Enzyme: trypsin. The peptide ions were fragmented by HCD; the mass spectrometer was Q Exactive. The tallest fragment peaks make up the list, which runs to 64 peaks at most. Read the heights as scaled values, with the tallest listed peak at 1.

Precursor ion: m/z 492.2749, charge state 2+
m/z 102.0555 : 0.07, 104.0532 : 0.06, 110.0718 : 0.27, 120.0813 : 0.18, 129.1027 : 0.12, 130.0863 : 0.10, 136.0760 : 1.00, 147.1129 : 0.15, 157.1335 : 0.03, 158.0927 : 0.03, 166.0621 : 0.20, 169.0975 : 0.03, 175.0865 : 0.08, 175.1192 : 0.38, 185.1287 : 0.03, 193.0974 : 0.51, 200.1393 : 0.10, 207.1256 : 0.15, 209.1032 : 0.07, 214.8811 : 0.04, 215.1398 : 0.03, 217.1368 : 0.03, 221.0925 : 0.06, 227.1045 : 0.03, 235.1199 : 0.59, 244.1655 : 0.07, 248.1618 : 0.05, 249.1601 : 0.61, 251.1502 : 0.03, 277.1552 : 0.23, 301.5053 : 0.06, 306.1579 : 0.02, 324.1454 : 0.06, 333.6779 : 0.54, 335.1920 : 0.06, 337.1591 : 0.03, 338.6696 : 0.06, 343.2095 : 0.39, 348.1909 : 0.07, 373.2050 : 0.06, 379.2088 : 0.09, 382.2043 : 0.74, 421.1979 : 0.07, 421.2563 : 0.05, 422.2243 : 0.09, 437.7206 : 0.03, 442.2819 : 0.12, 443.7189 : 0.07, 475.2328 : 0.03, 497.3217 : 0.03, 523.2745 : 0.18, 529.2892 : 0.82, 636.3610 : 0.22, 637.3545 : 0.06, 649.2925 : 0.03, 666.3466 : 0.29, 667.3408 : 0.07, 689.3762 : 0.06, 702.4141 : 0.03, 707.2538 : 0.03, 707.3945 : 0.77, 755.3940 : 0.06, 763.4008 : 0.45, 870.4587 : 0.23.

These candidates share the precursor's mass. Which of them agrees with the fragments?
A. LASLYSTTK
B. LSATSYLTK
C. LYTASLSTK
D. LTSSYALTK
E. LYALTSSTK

(E)
b and y ions that find a matching peak: 4 for A, 4 for B, 6 for C, 4 for D and 10 for E.

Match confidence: 99%
Peak assignments: 147.1129 is y1, 248.1618 is y2, 335.1920 is y3, 422.2243 is y4, 523.2745 is y5, 636.3610 is y6, 707.3945 is y7, 870.4587 is y8, 277.1552 is b2, 348.1909 is b3, 129.1027 is y1-H2O, 130.0863 is y1-NH3, 689.3762 is y7-H2O, 249.1601 is a2, 136.0760 is imm Y